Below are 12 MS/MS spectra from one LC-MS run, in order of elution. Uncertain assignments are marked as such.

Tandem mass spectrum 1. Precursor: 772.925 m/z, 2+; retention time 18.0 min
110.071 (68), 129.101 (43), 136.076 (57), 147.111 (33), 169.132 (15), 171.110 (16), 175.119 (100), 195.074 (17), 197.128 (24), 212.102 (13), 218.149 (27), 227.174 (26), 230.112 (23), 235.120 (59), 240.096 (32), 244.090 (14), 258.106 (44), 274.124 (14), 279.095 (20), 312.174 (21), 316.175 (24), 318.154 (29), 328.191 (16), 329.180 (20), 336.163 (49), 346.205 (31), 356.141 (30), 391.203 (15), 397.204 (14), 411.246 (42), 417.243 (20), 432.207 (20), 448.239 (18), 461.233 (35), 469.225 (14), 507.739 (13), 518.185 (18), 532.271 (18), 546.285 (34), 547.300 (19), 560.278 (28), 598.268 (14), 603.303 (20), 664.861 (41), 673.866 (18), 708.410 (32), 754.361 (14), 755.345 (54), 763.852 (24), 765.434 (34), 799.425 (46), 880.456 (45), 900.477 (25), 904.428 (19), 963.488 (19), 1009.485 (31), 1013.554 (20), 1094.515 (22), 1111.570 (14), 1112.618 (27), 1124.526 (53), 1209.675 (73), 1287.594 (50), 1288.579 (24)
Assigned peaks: 1209.68 y12; 110.07 H immonium; 336.16 b3; 799.43 y8; 258.11 int AAN(+0.98); 129.10 y1-18; 664.86 y13-18^2+; 461.23 y4; 147.11 y1; 346.21 y3; 318.15 b3-18; 1112.62 y11; 218.15 y2; 900.48 y9; 603.30 y6; 1013.55 y10; 329.18 y3-17; 673.87 y13^2+; 532.27 y5; 171.11 a2
Proposed peptide: TPHPVLTPVAAN(+0.98)QAK
Certainty: firm, 98%
Other contenders: -
Modifications: deamidation on N12
Precursor neutral mass: 1543.835 Da

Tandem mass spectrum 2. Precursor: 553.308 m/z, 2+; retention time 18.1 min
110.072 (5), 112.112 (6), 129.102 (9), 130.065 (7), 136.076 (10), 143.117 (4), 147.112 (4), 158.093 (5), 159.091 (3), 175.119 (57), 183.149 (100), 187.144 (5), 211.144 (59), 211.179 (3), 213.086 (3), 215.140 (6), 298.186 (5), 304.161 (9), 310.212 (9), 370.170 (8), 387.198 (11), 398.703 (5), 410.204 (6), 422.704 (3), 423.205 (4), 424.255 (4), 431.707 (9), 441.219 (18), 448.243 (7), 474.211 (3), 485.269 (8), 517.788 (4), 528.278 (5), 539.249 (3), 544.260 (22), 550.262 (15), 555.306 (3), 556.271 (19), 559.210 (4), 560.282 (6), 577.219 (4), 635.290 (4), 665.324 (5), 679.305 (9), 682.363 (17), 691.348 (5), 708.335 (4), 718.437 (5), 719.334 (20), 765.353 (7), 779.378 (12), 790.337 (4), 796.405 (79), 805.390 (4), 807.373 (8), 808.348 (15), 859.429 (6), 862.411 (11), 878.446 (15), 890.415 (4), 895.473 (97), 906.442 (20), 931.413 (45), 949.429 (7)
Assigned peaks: 183.15 a2; 895.47 y7; 796.41 y6; 211.14 b2; 175.12 y1; 441.22 y3; 682.36 y5; 878.45 y7-17; 779.38 y6-17; 310.21 b3; 304.16 y2; 448.24 y7^2+; 110.07 H immonium; 158.09 y1-17; 398.70 y6^2+; 424.26 b4; 423.21 y3-18
Proposed peptide: (+26.02)-ALVNQLHER
Certainty: fair, 70%
Other contenders: -
Precursor neutral mass: 1104.601 Da

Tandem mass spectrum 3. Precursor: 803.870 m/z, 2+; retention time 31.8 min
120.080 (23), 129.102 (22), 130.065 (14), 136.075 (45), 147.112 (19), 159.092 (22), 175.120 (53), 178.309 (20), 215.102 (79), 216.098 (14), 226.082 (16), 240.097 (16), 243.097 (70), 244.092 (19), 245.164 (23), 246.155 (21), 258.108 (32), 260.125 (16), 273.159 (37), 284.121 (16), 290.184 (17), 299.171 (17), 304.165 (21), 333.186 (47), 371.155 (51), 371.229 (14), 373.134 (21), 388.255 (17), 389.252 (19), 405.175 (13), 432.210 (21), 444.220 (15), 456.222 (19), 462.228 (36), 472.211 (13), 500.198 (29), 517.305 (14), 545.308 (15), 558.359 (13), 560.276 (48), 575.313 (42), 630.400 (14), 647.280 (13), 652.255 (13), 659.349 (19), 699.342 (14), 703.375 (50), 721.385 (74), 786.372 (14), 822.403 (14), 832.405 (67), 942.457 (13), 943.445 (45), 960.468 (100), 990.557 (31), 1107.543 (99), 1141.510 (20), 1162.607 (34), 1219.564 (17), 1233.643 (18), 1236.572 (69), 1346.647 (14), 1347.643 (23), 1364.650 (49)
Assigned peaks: 960.47 y8; 1107.54 y9; 215.10 a2; 243.10 b2; 1236.57 y10; 832.41 y7; 175.12 y1; 371.16 b3; 703.38 y6; 1364.65 y11; 333.19 y3; 943.45 y8-17; 575.31 y5; 462.23 y4; 258.11 int EQ; 500.20 b4; 120.08 F immonium; 1347.64 y11-18 iso1; 246.16 y2; 1219.56 y10-17; 240.10 int EQ-18; 444.22 y4-18; 1346.65 y11-18; 405.18 int QEF; 647.28 b5; 942.46 y8-18
Proposed peptide: (+26.02)-SEQEFQEQLESAR
Certainty: good, 85%
Other contenders: -
Modifications: an acetaldehyde adduct on the N-terminus
Precursor neutral mass: 1605.725 Da

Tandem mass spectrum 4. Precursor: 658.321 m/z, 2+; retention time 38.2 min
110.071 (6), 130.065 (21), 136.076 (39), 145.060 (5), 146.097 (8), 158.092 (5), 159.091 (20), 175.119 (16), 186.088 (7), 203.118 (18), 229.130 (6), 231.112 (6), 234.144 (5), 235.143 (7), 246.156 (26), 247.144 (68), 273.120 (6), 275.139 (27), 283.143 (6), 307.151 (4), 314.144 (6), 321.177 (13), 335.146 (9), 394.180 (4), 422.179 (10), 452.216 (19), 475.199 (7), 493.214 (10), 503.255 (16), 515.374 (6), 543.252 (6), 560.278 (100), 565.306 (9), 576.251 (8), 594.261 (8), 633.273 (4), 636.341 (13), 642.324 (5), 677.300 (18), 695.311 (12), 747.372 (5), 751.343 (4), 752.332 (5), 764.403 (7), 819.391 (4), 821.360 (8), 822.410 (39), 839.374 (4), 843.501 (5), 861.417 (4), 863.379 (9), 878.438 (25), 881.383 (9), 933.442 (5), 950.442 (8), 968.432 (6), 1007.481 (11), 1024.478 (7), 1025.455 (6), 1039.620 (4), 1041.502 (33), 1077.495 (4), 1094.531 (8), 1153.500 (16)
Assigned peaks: 247.14 a2; 136.08 Y immonium; 1041.50 y9; 275.14 b2; 878.44 y8; 452.22 y4; 321.18 y3; 636.34 y6; 565.31 y5; 1024.48 y9-17; 764.40 y7; 314.14 int NQA; 234.14 y2; 747.37 y7-17; 861.42 y8-17; 751.34 b6
Proposed peptide: (+26.02)-TFYNQAIMSSK
Certainty: fair, 75%
Other contenders: -
Precursor neutral mass: 1314.627 Da

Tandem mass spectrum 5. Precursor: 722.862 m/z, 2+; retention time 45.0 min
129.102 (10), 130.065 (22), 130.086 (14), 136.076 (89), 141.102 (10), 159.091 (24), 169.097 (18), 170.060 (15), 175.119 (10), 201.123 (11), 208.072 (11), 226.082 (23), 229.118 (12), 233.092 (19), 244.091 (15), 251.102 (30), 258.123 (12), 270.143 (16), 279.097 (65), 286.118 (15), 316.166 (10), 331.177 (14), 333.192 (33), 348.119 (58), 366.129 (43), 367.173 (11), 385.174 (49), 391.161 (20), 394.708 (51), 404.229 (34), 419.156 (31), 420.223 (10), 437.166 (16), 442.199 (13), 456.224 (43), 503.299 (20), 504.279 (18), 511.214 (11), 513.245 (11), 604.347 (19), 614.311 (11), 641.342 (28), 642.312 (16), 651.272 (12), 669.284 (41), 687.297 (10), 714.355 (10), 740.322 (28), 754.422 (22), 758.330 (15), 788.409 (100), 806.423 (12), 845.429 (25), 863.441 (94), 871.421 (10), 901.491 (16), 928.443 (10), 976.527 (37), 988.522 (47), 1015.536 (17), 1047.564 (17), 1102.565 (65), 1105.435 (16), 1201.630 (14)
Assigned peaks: 1102.57 y9; 641.34 y5; 226.08 b2-18; 754.42 y6; 504.28 y4; 1015.54 y8; 901.49 y7; 244.09 b2; 1201.63 y10; 175.12 y1; 714.36 parent-17^2+
Proposed peptide: (+42.01)-NSVSNFLHSLER
Certainty: speculative, 25%
Other contenders: -
Precursor neutral mass: 1443.709 Da

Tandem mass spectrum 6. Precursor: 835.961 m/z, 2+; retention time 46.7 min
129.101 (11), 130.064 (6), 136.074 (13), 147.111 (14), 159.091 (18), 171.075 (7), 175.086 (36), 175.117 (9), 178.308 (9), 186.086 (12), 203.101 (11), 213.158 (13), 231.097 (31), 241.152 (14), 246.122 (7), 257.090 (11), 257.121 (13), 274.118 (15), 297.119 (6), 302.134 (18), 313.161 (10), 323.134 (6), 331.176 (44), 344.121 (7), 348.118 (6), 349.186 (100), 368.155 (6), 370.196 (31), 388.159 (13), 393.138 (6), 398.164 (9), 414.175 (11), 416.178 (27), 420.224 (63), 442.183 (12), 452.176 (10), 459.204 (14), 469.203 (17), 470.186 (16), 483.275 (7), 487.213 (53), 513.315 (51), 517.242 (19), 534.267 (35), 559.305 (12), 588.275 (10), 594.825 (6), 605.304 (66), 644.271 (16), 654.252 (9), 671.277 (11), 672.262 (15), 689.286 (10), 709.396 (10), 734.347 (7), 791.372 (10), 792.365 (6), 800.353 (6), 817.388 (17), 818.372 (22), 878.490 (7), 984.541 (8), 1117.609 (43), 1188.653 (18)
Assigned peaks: 513.32 y4; 1117.61 y10; 370.20 b3; 1188.65 y11; 241.15 b2; 213.16 a2; 559.31 y10^2+; 175.12 y1; 483.28 b4; 878.49 y7; 594.83 y11^2+
Proposed peptide: (+42.01)-VVEIAPAAHLDPQLR
Certainty: fair, 75%
Other contenders: -
Precursor neutral mass: 1669.907 Da

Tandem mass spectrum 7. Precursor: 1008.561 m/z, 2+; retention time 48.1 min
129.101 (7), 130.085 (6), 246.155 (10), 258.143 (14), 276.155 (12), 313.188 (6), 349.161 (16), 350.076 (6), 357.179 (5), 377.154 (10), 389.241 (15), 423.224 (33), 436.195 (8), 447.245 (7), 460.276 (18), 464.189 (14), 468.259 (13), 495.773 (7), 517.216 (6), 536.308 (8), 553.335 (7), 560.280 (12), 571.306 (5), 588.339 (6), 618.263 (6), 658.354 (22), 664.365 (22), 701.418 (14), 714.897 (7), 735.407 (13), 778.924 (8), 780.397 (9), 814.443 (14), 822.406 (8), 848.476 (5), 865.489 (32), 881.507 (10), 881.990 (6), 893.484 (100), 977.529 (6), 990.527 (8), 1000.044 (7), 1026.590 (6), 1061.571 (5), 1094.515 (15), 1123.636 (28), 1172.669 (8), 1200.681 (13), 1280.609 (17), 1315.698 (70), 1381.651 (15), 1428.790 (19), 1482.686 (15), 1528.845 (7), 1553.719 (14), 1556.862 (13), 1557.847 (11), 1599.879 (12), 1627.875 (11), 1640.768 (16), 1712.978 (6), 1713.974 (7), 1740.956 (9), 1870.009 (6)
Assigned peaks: 893.48 b9; 1315.70 b13; 423.22 int PPLD; 865.49 a9; 1123.64 y10; 658.35 b13^2+; 664.37 int PPLDLQ; 1428.79 b14; 460.28 y4; 389.24 y3; 814.44 b16^2+; 258.14 y2-18; 701.42 y6; 468.26 b4; 1200.68 b12; 1556.86 b15; 1599.88 a16; 276.16 y2; 1627.88 b16; 881.51 y17^2+; 780.40 b8; 1740.96 b17; 990.53 b10; 536.31 int PPLDL; 778.92 b15^2+; 447.25 b9^2+; 1528.85 a15; 714.90 b14^2+; 1000.04 parent-17^2+; 129.10 y1-18; 495.77 b10^2+; 1713.97 a17 iso1; 130.09 y1-17; 313.19 int LQA; 1026.59 y9; 1712.98 a17; 1870.01 b18; 588.34 y5; 357.18 int DLQ; 571.31 y5-17
Proposed peptide: (+26.02)-VEGRPGASLPPLDLQALEK
Certainty: speculative, 25%
Other contenders: -
Precursor neutral mass: 2015.107 Da

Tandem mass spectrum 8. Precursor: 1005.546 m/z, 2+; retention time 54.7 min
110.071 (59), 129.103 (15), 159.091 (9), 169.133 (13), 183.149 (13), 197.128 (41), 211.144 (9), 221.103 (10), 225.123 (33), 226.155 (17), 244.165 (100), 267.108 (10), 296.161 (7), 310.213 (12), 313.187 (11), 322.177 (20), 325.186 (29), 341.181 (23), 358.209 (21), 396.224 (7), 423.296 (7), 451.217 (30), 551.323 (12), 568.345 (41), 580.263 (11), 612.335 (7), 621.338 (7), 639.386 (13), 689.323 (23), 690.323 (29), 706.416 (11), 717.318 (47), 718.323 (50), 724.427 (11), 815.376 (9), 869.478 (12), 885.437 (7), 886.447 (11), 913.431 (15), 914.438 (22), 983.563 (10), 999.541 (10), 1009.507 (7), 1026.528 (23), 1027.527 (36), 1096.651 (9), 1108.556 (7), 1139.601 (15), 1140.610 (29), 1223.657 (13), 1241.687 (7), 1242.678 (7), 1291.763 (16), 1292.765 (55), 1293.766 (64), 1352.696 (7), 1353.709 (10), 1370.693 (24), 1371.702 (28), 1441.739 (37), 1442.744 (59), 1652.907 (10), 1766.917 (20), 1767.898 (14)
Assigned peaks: -
Proposed peptide: not identified
Precursor neutral mass: 2009.077 Da

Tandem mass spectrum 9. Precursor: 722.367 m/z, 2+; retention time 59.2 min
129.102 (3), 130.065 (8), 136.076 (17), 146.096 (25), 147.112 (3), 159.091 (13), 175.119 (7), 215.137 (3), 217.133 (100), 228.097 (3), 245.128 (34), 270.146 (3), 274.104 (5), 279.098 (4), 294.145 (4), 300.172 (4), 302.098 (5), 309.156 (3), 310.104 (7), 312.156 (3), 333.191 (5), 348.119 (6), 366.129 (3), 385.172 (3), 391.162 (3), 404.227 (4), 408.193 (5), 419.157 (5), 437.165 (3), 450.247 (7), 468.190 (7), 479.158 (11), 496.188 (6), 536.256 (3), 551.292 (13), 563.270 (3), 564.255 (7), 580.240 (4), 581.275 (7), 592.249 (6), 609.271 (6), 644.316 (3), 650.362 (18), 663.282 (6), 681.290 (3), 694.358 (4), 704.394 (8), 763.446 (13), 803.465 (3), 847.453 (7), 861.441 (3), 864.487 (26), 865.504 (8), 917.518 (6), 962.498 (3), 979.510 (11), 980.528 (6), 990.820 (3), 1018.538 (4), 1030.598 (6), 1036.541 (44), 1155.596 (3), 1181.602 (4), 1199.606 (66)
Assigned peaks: 217.13 a2; 1199.61 y11; 1036.54 y10; 245.13 b2; 864.49 y8; 650.36 y6; 136.08 Y immonium; 551.29 y5; 763.45 y7; 979.51 y9; 450.25 y4; 175.12 y1; 663.28 b6-18; 274.10 int GDT; 408.19 b3; 1181.60 y11-18; 580.24 b5; 1018.54 y10-18; 681.29 b6; 962.50 y9-17; 437.17 int YGDT; 215.14 int TL
Proposed peptide: (+26.02)-AFYGDTLVTGFAR
Certainty: fair, 80%
Other contenders: -
Precursor neutral mass: 1442.719 Da

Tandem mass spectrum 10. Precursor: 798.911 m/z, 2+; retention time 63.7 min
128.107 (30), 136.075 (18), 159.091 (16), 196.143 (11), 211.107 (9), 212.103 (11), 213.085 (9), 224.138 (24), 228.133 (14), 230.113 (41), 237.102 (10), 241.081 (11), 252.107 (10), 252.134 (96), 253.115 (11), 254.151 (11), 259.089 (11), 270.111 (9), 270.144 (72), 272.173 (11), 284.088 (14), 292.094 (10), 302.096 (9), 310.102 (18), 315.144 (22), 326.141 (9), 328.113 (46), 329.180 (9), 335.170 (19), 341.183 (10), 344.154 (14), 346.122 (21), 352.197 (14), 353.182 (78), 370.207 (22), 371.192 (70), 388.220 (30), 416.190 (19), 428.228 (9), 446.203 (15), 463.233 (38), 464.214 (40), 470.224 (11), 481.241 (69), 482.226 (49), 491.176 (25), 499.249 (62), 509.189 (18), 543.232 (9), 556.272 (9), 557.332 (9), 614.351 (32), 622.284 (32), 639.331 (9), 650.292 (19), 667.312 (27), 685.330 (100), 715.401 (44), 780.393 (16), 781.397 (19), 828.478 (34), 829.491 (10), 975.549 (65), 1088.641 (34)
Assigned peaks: 975.55 y9; 328.11 b3-18; 715.40 y7; 828.48 y8; 1088.64 y10; 622.28 b5; 614.35 y6; 491.18 b4-18; 346.12 b3; 136.08 Y immonium; 509.19 b4; 241.08 b2-18; 259.09 b2; 270.11 int GPD; 557.33 y5
Proposed peptide: (+42.01)-DTSYLFITGPDVVK
Certainty: fair, 80%
Other contenders: -
Precursor neutral mass: 1595.807 Da

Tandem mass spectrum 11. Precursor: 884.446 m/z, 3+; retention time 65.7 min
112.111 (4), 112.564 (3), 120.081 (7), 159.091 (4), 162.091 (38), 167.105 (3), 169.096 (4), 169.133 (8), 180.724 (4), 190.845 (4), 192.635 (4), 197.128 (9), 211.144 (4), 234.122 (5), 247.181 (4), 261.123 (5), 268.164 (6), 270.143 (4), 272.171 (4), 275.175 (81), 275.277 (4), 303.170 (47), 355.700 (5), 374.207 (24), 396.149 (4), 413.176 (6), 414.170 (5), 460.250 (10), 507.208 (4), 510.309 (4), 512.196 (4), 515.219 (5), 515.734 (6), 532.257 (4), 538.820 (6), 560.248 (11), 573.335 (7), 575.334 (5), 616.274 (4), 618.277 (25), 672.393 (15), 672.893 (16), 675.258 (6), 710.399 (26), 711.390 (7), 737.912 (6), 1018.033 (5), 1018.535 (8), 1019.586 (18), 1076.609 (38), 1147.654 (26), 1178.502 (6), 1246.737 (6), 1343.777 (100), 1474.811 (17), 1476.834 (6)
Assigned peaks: 1343.78 y13; 275.18 a2; 303.17 b2; 1076.61 y10; 1147.65 y11; 710.40 y6; 618.28 b5; 374.21 b3; 1019.59 y9; 1474.81 y14; 672.89 y13^2+ iso1; 672.39 y13^2+; 560.25 int PSNNF; 460.25 y4; 197.13 int PV; 169.13 int PV-28; 573.34 y5; 120.08 F immonium; 737.91 y14^2+; 1246.74 y12; 538.82 y10^2+; 413.18 int PSNN; 268.16 int PVA; 355.70 y6^2+; 272.17 y2; 211.14 int PL; 510.31 y9^2+; 112.11 a1
Proposed peptide: (+26.02)-IYAEDPSNNFMPVAGPLVHLSTPR
Certainty: good, 85%
Other contenders: -
Modifications: an acetaldehyde adduct on the N-terminus
Precursor neutral mass: 2650.316 Da

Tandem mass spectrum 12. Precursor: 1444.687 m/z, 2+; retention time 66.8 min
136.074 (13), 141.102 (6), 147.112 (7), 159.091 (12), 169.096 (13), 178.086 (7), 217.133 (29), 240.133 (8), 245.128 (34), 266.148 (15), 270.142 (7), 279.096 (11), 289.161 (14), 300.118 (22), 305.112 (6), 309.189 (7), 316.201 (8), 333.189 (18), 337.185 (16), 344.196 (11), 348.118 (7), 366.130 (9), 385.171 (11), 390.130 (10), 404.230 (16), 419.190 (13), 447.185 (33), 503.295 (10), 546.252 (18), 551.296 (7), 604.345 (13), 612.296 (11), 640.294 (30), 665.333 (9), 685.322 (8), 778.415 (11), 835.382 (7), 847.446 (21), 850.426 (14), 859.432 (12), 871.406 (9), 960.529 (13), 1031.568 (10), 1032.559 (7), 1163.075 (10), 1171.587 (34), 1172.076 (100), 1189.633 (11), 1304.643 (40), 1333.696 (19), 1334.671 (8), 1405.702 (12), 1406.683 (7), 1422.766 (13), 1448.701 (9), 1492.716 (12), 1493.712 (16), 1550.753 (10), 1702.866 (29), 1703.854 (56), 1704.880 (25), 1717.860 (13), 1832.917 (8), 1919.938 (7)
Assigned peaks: -
Proposed peptide: unknown
Precursor neutral mass: 2887.359 Da

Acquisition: The digesting enzyme was trypsin. Fragment spectra were generated by HCD and measured on Orbitrap Fusion Lumos.